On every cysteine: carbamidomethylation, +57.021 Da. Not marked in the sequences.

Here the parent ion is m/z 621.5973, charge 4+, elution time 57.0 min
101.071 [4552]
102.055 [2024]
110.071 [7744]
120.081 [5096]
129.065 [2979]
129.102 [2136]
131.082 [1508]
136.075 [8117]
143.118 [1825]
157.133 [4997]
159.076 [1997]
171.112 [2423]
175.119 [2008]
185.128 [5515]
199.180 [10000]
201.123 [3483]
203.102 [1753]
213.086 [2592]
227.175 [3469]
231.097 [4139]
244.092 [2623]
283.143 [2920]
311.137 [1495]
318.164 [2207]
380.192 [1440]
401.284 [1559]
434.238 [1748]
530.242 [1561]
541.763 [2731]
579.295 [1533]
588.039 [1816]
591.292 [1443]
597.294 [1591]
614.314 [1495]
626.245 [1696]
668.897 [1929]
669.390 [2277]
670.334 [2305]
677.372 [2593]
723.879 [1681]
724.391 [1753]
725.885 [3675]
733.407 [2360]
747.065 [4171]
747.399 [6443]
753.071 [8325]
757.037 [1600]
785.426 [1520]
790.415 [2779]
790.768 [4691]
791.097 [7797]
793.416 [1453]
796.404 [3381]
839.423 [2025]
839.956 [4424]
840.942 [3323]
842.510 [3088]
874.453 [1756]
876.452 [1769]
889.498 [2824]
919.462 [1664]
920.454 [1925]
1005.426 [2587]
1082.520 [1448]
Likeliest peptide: ILEVNHVNVEGATHKQVVDLIR
Estimated probability: 0.90
Modified residues: none
Molecular formula: C109H183N33O33
Precursor error: -2.2 ppm
Source protein: Sorting nexin-27 (SNX27, Q96L92)
Position in protein: 101-122
Organism: Homo sapiens
Observed mass: 2482.360 Da
Peak annotations:
101.071 [4552] "Imm-Q"
102.055 [2024] "Imm-E"
110.071 [7744] "Imm-H"
120.081 [5096] "unassigned"
129.065 [2979] "unassigned"
129.102 [2136] "unassigned"
131.082 [1508] "unassigned"
136.075 [8117] "unassigned"
143.118 [1825] "unassigned"
157.133 [4997] "unassigned"
159.076 [1997] "unassigned"
171.112 [2423] "unassigned"
175.119 [2008] "y_1"
185.128 [5515] "unassigned"
199.180 [10000] "a_2"
201.123 [3483] "unassigned"
203.102 [1753] "unassigned"
213.086 [2592] "unassigned"
227.175 [3469] "b_2"
231.097 [4139] "unassigned"
244.092 [2623] "unassigned"
283.143 [2920] "unassigned"
311.137 [1495] "unassigned"
318.164 [2207] "unassigned"
380.192 [1440] "unassigned"
401.284 [1559] "y_3"
434.238 [1748] "unassigned"
530.242 [1561] "unassigned"
541.763 [2731] "unassigned"
579.295 [1533] "unassigned"
588.039 [1816] "unassigned"
591.292 [1443] "unassigned"
597.294 [1591] "unassigned"
614.314 [1495] "unassigned"
626.245 [1696] "unassigned"
668.897 [1929] "unassigned"
669.390 [2277] "unassigned"
670.334 [2305] "unassigned"
677.372 [2593] "unassigned"
723.879 [1681] "unassigned"
724.391 [1753] "unassigned"
725.885 [3675] "unassigned"
733.407 [2360] "y_13++"
747.065 [4171] "unassigned"
747.399 [6443] "unassigned"
753.071 [8325] "y_20+++"
757.037 [1600] "unassigned"
785.426 [1520] "unassigned"
790.415 [2779] "unassigned"
790.768 [4691] "y_21+++"
791.097 [7797] "y_21+++ isotope"
793.416 [1453] "unassigned"
796.404 [3381] "unassigned"
839.423 [2025] "unassigned"
839.956 [4424] "y_15++"
840.942 [3323] "unassigned"
842.510 [3088] "y_7"
874.453 [1756] "unassigned"
876.452 [1769] "b_16-H2O++"
889.498 [2824] "y_16++"
919.462 [1664] "unassigned"
920.454 [1925] "unassigned"
1005.426 [2587] "unassigned"
1082.520 [1448] "unassigned"

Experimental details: The specimen is from Homo sapiens. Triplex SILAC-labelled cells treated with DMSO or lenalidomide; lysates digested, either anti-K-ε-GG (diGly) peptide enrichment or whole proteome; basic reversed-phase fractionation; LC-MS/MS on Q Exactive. Recorded for this sample: extract: whole proteome; method: triplex SILAC (light/medium/heavy), basic reversed-phase fractionation, Q Exactive; silac mix: light lenalidomide 1 uM, medium lenalidomide 10 uM, heavy DMSO; fraction: 16. Digestion protease: trypsin. Dissociation method: HCD.